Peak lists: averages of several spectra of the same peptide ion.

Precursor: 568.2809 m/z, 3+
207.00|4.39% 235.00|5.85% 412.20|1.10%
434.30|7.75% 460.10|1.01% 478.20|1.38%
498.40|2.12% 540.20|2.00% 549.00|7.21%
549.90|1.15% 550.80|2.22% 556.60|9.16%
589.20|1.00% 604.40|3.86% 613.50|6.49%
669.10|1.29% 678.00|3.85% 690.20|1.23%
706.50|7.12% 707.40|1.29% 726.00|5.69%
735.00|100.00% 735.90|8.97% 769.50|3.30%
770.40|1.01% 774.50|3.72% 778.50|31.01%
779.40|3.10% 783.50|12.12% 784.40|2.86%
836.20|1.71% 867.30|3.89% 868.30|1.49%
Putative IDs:
1. FSGGEETKPTEQPAPK [0.99]
Modifications: none | Intensity explained: 75% | Bond coverage: 9 of 15 | From protein: Ribonuclease E (rne, P21513) | Location: 582-597 | Taxon: Escherichia coli
Peak assignments:
207.00|4.39%[a2] 235.00|5.85%[b2] 412.20|1.10%[unknown]
434.30|7.75%[y8^2] 460.10|1.01%[unknown] 478.20|1.38%[unknown]
498.40|2.12%[y9^2] 540.20|2.00%[y5] 549.00|7.21%[y10^2]
549.90|1.15%[unknown] 550.80|2.22%[unknown] 556.60|9.16%[unknown]
589.20|1.00%[unknown] 604.40|3.86%[y11-H2O^2] 613.50|6.49%[y11^2]
669.10|1.29%[unknown] 678.00|3.85%[y12^2] 690.20|1.23%[unknown]
706.50|7.12%[y13^2] 707.40|1.29%[unknown] 726.00|5.69%[unknown]
735.00|100.00%[y14^2] 735.90|8.97%[unknown] 769.50|3.30%[unknown]
770.40|1.01%[unknown] 774.50|3.72%[unknown] 778.50|31.01%[y15^2]
779.40|3.10%[unknown] 783.50|12.12%[unknown] 784.40|2.86%[unknown]
836.20|1.71%[unknown] 867.30|3.89%[y8] 868.30|1.49%[y8 M+1]

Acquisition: The biological material was derived from Escherichia coli. Method used for fragmentation: CID. The fragment scans are low resolution (about ±0.5 m/z).